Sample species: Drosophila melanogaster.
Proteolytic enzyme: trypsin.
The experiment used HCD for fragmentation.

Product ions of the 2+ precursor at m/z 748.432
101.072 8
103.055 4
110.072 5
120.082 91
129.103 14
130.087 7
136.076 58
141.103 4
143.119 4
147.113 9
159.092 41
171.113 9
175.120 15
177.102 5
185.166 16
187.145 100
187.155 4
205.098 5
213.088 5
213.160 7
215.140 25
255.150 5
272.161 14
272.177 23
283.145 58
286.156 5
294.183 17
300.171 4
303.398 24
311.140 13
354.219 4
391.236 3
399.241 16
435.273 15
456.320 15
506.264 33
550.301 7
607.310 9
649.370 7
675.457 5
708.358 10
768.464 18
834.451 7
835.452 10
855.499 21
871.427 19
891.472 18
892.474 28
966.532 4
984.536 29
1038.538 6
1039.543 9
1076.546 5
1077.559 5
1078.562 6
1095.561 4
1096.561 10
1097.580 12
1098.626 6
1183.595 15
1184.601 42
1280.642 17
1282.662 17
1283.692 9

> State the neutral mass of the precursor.
1494.849 Da. Working: subtract the proton mass 1.00728 from the m/z, then multiply by 2.

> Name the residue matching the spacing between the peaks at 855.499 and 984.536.
Gap 129.037: glutamate (E), residue mass 129.043.

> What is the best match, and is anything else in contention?
LVWIESPTNPLVK, high

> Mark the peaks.
y1-H2O 129.103, y1-NH3 130.087, y1 147.113, imm(W) 159.092, a2 185.166, b2 213.160, b3 399.241, y4 456.320, y7 768.464, y8 855.499, y9-H2O 966.532, y9 984.536, y11 1283.692
Likely interfering peptide: FYSGFGGQVDFIR [z=2] - y1 175.120, b2 311.140, y3 435.273, y4 550.301, y5 649.370, y7 834.451, y8 891.472, y9 1038.538, y10 1095.561